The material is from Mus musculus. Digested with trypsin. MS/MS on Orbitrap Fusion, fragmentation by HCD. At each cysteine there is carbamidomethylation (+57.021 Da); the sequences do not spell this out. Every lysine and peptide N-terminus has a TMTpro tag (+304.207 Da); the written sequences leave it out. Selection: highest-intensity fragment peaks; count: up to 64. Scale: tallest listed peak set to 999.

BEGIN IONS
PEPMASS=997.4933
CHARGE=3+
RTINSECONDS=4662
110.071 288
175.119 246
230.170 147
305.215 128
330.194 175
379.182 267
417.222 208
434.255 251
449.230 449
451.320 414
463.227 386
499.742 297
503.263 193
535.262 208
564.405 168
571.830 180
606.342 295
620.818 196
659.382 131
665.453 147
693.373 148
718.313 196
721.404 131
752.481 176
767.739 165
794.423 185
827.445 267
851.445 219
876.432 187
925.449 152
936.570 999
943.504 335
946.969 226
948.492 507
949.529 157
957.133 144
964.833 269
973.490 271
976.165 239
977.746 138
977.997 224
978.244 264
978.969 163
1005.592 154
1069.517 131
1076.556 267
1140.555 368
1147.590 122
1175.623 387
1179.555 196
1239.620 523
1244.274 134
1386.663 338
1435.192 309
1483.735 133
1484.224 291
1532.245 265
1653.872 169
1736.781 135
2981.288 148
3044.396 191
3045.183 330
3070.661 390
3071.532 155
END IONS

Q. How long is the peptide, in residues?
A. Number of residues: 23.

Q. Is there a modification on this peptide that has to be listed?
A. Yes, modified as follows: oxidation on M7 and phosphorylation on S17.

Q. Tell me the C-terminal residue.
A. Lysine, written K.

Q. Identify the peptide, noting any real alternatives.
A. ETASTGM[+15.9949]AAVPDALDHS[+79.9663]PSSTLK (prob. 0.99)

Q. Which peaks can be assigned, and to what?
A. imm H (110.071), intact tag (305.215), b1 (434.255), y1 (451.320), y2 (564.405), y8-H3PO4 2+ (571.830), b3 (606.342), y8 2+ (620.818), y3 (665.453), b4 (693.373), y11-H3PO4 2+ (721.404), y4 (752.481), b5 (794.423), y13-H3PO4 2+ (827.445), b6 (851.445), y13 2+ (876.432), y6 (936.570), p-H3PO4 3+ (964.833), p-CH4SO 3+ (976.165), b17-H3PO4 2+ (978.969), y7-H3PO4 (1005.592), b8 (1069.517), b9-CH4SO (1076.556), b9 (1140.555), b10-CH4SO (1175.623), b10 (1239.620), y13-H3PO4 (1653.872)

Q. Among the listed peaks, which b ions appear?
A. b1, b3, b4, b5, b6, b8, b9 and b10.